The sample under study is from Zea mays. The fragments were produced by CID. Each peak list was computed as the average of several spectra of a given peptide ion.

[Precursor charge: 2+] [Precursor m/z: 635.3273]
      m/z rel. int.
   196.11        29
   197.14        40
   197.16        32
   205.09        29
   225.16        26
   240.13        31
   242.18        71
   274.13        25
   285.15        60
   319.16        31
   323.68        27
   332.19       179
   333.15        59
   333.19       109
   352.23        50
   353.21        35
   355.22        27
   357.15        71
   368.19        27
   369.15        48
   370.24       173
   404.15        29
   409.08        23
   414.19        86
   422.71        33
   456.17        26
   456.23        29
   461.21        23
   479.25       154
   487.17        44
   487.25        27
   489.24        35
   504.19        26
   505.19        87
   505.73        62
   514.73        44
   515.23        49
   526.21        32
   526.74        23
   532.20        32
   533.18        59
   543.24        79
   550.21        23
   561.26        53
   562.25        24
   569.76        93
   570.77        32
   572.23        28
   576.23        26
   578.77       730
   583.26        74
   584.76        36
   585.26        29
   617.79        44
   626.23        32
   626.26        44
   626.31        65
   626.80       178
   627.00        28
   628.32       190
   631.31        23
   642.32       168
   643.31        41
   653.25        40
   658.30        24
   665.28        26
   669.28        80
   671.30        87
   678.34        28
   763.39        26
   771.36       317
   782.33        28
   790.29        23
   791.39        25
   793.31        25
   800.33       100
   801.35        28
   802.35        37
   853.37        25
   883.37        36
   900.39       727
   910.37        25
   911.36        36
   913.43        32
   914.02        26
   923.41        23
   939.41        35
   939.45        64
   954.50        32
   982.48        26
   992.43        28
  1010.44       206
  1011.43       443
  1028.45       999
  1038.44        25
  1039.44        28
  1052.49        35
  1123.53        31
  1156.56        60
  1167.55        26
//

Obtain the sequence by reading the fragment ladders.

Charge 2+ and m/z 635.3273 put the neutral mass of the precursor at 1268.640 Da.

Take water plus a proton (19.018) as the start and read the y series from the C-terminus:
y ion 332.19: +313.17 = an unresolved gap
y ion 479.25: +147.06 = F
y ion 642.32: +163.07 = Y
y ion 771.36: +129.04 = E
y ion 900.39: +129.03 = E
y ion 1028.45: +128.06 = Q
y ion 1156.56: +128.11 = K
Between the last y ion and the whole peptide (MH+): 113.09 = L/I

The b series is read from the N-terminus and starts from a proton (1.007):
b2 242.18: +241.17 = a gap that may be K + L/I (this step gives no order)
b3 370.24: +128.06 = Q
b5 628.32: +258.08 = perhaps E + E
b6 791.39: +163.07 = Y
b ion 1052.49: +261.10 = a gap that may be F + N (this step gives no order)
b ion 1123.53: +71.04 = A
Delta mass, final b ion to full peptide (MH+ minus water): 128.11 = K

Given the precursor mass, the b ion at 1052.49 and the y ion at 332.19 break bonds that are 114.03 apart: perhaps N, or G + G

What the steps support is LKQEEYF[114.03 Da]AK; they leave the rest open. Mass does not tell L from I, so L stands for either.

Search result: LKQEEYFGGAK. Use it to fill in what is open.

- GG: calculated 114.043, observed 114.03
The whole peptide comes to 1268.640 Da, against 1268.640 measured.

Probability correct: 99%
Peak assignments: b2-NH3 225.16; y5²⁺ 240.13; b2 242.18; y4 332.19; int. FGGA 333.15; b3-H2O 352.23; b3-NH3 353.21; b3 370.24; b7-NH3²⁺ 461.21; y5 479.25; b8-H2O²⁺ 489.24; y9-H2O²⁺ 505.73; y9²⁺ 514.73; y9²⁺+i 515.23; b9²⁺ 526.74; int. QEEY 550.21; y10-H2O²⁺ 569.76; y10²⁺ 578.77; parent-H2O²⁺ 626.31; parent-NH3²⁺ 626.80; b5 628.32; y6 642.32; y6+i 643.31; a6 763.39; y7 771.36; b6 791.39; y8-NH3 883.37; y8 900.39; y9-H2O 1010.44; y9-NH3 1011.43; y9 1028.45; b9 1052.49; b10 1123.53; y10 1156.56